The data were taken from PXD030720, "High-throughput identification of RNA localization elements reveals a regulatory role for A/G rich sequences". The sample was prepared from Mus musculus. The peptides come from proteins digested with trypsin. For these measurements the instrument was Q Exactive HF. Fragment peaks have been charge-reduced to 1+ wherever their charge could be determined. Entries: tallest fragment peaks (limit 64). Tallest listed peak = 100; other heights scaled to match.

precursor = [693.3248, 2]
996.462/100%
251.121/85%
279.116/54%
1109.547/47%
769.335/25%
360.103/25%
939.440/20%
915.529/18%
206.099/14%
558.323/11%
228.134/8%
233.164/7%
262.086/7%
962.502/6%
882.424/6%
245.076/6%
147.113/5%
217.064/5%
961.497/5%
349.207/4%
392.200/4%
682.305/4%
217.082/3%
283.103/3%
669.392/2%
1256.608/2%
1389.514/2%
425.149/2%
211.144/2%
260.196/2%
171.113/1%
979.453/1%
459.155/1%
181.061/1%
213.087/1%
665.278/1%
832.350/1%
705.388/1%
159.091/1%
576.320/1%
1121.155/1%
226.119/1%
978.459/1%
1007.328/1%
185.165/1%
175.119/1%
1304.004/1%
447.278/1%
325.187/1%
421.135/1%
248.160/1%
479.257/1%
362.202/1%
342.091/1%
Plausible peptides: {"EM[+15.9949]LFPM[+15.9949]KDNTK": "60%"}
Identified fragments:
996.462/100% [y8]
251.121/85% [?]
279.116/54% [?]
1109.547/47% [y9]
769.335/25% [?]
360.103/25% [?]
939.440/20% [?]
915.529/18% [?]
206.099/14% [?]
558.323/11% [?]
228.134/8% [?]
233.164/7% [?]
262.086/7% [?]
962.502/6% [?]
882.424/6% [?]
245.076/6% [?]
147.113/5% [y1]
217.064/5% [?]
961.497/5% [?]
349.207/4% [?]
392.200/4% [?]
682.305/4% [?]
217.082/3% [?]
283.103/3% [?]
669.392/2% [?]
1256.608/2% [y10]
1389.514/2% [?]
425.149/2% [?]
211.144/2% [?]
260.196/2% [?]
171.113/1% [?]
979.453/1% [y8-NH3]
459.155/1% [?]
181.061/1% [?]
213.087/1% [b2-CH4SO]
665.278/1% [?]
832.350/1% [?]
705.388/1% [?]
159.091/1% [?]
576.320/1% [?]
1121.155/1% [?]
226.119/1% [?]
978.459/1% [y8-H2O]
1007.328/1% [?]
185.165/1% [?]
175.119/1% [?]
1304.004/1% [?]
447.278/1% [?]
325.187/1% [?]
421.135/1% [?]
248.160/1% [y2]
479.257/1% [?]
362.202/1% [y3]
342.091/1% [?]